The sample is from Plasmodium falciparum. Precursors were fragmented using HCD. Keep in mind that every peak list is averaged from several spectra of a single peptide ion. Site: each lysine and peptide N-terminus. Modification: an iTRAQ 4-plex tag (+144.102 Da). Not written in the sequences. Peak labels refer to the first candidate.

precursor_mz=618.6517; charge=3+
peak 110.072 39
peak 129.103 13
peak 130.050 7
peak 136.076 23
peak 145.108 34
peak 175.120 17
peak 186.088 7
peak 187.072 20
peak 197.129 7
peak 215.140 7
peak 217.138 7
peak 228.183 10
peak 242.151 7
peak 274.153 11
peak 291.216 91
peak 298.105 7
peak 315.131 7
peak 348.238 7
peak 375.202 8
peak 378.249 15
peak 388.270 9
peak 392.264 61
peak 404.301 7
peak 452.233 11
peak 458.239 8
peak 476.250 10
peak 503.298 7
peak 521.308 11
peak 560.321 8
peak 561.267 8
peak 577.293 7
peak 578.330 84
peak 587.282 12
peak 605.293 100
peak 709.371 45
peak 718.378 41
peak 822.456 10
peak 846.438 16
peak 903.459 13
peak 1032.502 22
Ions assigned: y1+ (291.216); y2+ (392.264); y3+ (521.308); y4+ (578.330); y5+ (709.371); y6+ (822.456); b1+ (274.153); b2+ (375.202); b3+ (476.250); b4+ (605.293); b5+ (718.378); b6+ (846.438); b7+ (903.459); b8+ (1032.502); y3-H2O+ (503.298); y4-H2O+ (560.321); b3-H2O+ (458.239); b4-H2O+ (587.282); a4+ (577.293); internal QG (186.088); internal GE (187.072); internal IQ (242.151); internal QGE (315.131); intact tag (145.108)
Proposed peptide: ETTEIQGEIMGETK
Confidence in the match: confident, 99%
Mods: only the fixed ones
Chemical formula: C72[13C]6H132N18[15N]2O29S
Monoisotopic mass: 1852.9332 Da
Bonds covered: 13 of 13
Residues whose order the peaks leave open: none